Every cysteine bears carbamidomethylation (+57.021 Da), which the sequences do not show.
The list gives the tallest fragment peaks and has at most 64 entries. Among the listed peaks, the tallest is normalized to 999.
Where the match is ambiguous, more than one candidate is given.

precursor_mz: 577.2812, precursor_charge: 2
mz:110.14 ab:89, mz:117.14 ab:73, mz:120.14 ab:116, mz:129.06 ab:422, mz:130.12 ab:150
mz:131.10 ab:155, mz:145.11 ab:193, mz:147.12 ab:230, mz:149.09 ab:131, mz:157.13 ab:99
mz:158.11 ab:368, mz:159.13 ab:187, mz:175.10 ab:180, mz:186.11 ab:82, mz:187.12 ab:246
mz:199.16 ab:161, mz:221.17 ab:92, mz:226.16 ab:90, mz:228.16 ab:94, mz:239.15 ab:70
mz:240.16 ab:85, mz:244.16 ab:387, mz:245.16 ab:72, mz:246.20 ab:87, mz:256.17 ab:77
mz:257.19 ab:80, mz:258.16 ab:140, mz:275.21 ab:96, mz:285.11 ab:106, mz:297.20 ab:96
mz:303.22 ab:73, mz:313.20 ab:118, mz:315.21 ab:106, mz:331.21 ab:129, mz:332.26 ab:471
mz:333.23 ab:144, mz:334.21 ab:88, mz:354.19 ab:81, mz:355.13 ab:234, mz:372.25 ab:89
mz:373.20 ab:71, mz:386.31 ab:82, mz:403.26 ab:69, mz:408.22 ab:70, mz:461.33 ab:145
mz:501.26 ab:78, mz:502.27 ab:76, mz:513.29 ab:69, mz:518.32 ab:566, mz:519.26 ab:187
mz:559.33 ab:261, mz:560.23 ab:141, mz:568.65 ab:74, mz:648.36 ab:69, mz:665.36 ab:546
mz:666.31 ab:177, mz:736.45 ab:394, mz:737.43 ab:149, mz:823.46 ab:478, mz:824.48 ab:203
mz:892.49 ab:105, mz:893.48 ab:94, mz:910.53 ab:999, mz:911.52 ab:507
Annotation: y1 (147.12); y2 (275.21); y3 (332.26); y4 (461.33); y5 (518.32); y6 (665.36); y7 (736.45); y8 (823.46); y9 (910.53); b2 (145.11); b3 (244.16); b4 (331.21); y2-H2O (257.19); y2-NH3 (258.16); y3-NH3 (315.21); y5-NH3 (501.26); y6-NH3 (648.36); y8-H2O++ (403.26); y9-H2O (892.49); b3-H2O (226.16); b4-H2O (313.20); a2 (117.14); a4 (303.22); F immonium (120.14); y5 iso1 (519.26); y6 iso1 (666.31); y7 iso1 (737.43); y8 iso1 (824.48); y9 iso1 (911.52)
Potential peptides:
1. SGVSSAFGEGQK (99%)
Modifications: none
Elemental formula: C48H76N14O19
Monoisotopic mass: 1152.5411 Da
Mass error: +5.8 ppm
Organism: Trypanosoma brucei
Measured neutral mass: 1152.548 Da

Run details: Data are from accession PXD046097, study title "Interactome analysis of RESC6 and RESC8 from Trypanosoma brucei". Species: Trypanosoma brucei. Sample details: strain: procyclic form 29-13; material: mitochondrial extract; extract: streptavidin pulldown of biotinylated proteins; genotype: RESC8-TurboID, RESC14 RNAi. The proteins were cleaved with trypsin. The fragmentation method was HCD, and the measurements were made on Orbitrap Fusion Lumos. Fragment m/z values are accurate only to about 0.5.